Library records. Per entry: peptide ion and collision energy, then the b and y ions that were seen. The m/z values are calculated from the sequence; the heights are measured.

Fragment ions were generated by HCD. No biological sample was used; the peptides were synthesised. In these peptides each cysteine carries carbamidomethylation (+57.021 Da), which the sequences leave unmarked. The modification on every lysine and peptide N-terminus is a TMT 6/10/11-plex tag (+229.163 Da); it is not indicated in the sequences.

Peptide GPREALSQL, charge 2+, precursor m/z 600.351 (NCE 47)
132.102 56 y1
260.160 12 y2
287.192 100 b1
335.198 100 b4 2+
347.193 12 y3
370.716 68 b5 2+
384.244 8 b2
427.258 36 b6 2+
470.774 48 b7 2+
534.804 24 b8 2+
669.388 40 b4
740.425 52 b5
853.509 16 b6
913.510 36 y8
940.541 28 b7

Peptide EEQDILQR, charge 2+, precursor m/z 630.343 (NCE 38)
175.119 43 y1
303.178 6 y2
359.213 16 b1
416.262 7 y3
488.255 14 b2
529.346 64 y4
616.314 8 b3
644.373 4 y5
731.341 100 b4
772.431 11 y6
844.425 35 b5
901.474 12 y7
957.509 21 b6
1085.568 11 b7

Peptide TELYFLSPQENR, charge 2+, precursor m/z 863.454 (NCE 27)
175.119 39 y1
289.162 100 y2
331.218 49 b1
418.204 5 y3
460.260 99 b2
546.263 2 y4
573.345 79 b3
643.316 46 y5
730.348 59 y6
736.408 67 b4
843.432 36 y7
883.476 54 b5
990.500 43 y8
996.560 52 b6
1083.592 50 b7
1153.564 35 y9
1266.648 25 y10
1308.704 6 b9
1395.690 16 y11
1437.746 15 b10
1551.789 4 b11

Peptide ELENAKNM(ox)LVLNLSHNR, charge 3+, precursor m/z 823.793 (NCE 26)
175.119 86 y1
289.162 29 y2
359.213 86 b1
426.221 29 y3
472.297 29 b2
513.253 43 y4
572.342 57 b6 2+
601.339 57 b3
626.337 29 y5
629.364 71 b7 2+
702.881 29 b8 2+
715.382 29 b4
740.380 43 y6
759.424 57 b9 2+
786.419 29 b5
808.958 29 b10 2+
853.464 100 y7
865.500 14 b11 2+
922.521 14 b12 2+
952.532 71 y8
1065.616 57 y9
1148.130 29 b16 2+

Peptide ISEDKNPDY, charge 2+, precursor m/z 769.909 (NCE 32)
297.108 1 y2
343.254 15 b1
394.161 5 y3
430.286 4 b2
516.310 7 b5 2+
559.329 19 b3
573.332 36 b6 2+
621.858 6 b7 2+
674.356 34 b4
679.372 100 b8 2+
865.462 22 y5
980.489 6 y6
1031.614 2 b5
1109.531 3 y7
1145.657 6 b6
1196.563 20 y8

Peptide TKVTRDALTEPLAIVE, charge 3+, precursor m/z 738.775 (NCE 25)
148.060 8 y1
247.129 31 y2
360.213 4 y3
580.364 4 b6 2+
641.387 2 y6
722.948 1 b9 2+
787.469 17 b10 2+
835.996 1 b11 2+
892.538 19 b12 2+
928.056 100 b13 2+
984.598 66 b14 2+
1034.133 4 b15 2+

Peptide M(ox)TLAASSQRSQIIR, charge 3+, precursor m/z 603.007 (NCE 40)
175.119 100 y1
288.203 11 y2
377.206 4 b1
386.743 2 y6 2+
401.287 8 y3
450.772 5 y7 2+
478.253 10 b2
494.288 6 y8 2+
529.346 9 y4
537.804 5 y9 2+
573.323 6 y10 2+
591.337 8 b3
608.841 9 y11 2+
616.378 35 y5
662.374 10 b4
665.383 76 y12 2+
703.867 8 b11 2+
715.907 23 y13 2+
733.412 5 b5
760.409 4 b12 2+
820.444 2 b6
987.569 1 y8
1074.601 1 y9
1145.639 2 y10
1216.676 1 y11
1430.807 2 y13